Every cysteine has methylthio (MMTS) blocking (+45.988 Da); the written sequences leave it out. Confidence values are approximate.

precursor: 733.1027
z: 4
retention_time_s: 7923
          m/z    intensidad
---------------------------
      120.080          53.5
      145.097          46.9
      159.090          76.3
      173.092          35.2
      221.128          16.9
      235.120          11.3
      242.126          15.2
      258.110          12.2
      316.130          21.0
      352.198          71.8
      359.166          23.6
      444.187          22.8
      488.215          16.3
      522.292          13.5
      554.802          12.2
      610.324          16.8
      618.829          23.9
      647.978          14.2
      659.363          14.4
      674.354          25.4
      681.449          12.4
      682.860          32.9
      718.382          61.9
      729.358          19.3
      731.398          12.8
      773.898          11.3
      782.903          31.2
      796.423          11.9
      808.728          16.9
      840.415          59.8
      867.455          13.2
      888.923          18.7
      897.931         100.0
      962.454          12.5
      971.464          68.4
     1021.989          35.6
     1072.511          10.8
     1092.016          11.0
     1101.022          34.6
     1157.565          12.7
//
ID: TAWEQLGTTFN(deam)DEAQQQLAHHGLPHV [firm]
Formula: C129H189N37O42 | Mass error: +0.9 ppm | Matched intensity: 90% | Bonds covered: 18 of 25 | Neutral mass: 2928.382 Da
Peak assignments: 352.198 y3 +PHV; 659.363 y6 +HGL; 796.423 y7 +H; 867.455 y8 +A; 554.802 y10++ +QL; 618.829 y11++ +Q; 682.860 y12++ +Q; 718.382 y13++ +A; 782.903 y14++ +E; 840.415 y15++ +D; 897.931 y16++ +N(deam); 971.464 y17++ +F; 647.978 y17+++; 1021.989 y18++ +T; 1072.511 y19++ +T; 1101.022 y20++ +G; 1157.565 y21++ +L; 173.092 b2 +TA; 488.215 b4 +WE; 729.358 b6 +QL; 610.324 y11-NH3++; 674.354 y12-NH3++; 773.898 y14-H2O++; 888.923 y16-H2O++; 962.454 y17-H2O++; 1092.016 y20-H2O++; 145.097 a2; 235.120 internal PH; 258.110 internal EQ; 316.130 internal WE; 444.187 internal WEQ; 120.080 immonium F; 159.090 immonium W

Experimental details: The sample analysed here came from Heligmosomoides polygyrus bakeri. Experimental condition: material: excretory-secretory products; time: L4 stage (6 days post infection). The peptides result from digestion with trypsin. The spectra were recorded on LTQ Orbitrap Elite.